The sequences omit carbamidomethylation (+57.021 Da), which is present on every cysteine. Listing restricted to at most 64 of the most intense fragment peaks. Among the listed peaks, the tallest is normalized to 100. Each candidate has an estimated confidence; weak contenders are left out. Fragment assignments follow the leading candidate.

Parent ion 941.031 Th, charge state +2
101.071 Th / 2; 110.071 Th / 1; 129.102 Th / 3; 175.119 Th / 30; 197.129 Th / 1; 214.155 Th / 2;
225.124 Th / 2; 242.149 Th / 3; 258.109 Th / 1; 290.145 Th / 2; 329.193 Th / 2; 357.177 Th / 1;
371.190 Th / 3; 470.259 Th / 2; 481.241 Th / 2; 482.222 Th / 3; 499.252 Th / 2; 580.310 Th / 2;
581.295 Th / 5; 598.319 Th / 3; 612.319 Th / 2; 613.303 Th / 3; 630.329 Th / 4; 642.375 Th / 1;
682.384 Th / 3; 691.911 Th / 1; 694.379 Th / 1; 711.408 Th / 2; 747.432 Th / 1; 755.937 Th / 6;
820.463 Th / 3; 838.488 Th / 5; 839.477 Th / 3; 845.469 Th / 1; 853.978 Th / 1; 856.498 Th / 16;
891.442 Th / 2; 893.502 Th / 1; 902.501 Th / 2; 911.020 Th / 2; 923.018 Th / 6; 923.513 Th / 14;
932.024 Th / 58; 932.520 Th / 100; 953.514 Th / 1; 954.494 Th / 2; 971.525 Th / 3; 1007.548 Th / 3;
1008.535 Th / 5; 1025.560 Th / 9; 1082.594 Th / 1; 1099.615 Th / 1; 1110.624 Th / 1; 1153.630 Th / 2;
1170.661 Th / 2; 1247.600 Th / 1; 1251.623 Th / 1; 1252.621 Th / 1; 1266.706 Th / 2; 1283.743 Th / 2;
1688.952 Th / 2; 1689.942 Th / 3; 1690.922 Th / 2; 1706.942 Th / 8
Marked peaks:
y1 +R 175.119
y2 +D 290.145
y5 +PSR 630.329
y7 +LL 856.498
y8 +D 971.525
y9 +K 1099.615
y10 +A 1170.661
y11 +I 1283.743
y11++ 642.375
y12++ +V 691.911
y13++ +Q 755.937
y14++ +E 820.463
b2 +QL 242.149
b3 +E 371.190
b4 +Q 499.252
b5 +V 598.319
b6 +I 711.408
b9 +AKD 1025.560
b15 1706.942
b15++ 853.978
y5-H2O 612.319
y5-NH3 613.303
y7-H2O 838.488
y7-NH3 839.477
y8-H2O 953.514
y8-NH3 954.494
y9-NH3 1082.594
y10-NH3 1153.630
y11-NH3 1266.706
y13-NH3++ 747.432
b2-NH3 225.124
b4-H2O 481.241
b4-NH3 482.222
b5-H2O 580.310
b5-NH3 581.295
b6-NH3 694.379
b8-NH3 893.502
b9-H2O 1007.548
b9-NH3 1008.535
b15-NH3++ 845.469
a1 101.071
a2 214.155
precursor-H2O++ 932.024
precursor-NH3++ 932.520
internal EQ 258.109
internal EQV 357.177
internal LEQV 470.259
Putative IDs:
#1 QLEQVIAKDLLPSRDR	99%
Modifications: none
Theoretical neutral mass: 1880.0480 Da
Matched intensity: 87%
Backbone bonds with an ion: 11 of 15
Source protein: Fibrinogen alpha chain (FGA, P02671)

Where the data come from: Organism of origin: Homo sapiens. The digest was prepared with trypsin. The technique used to fragment the peptides was HCD.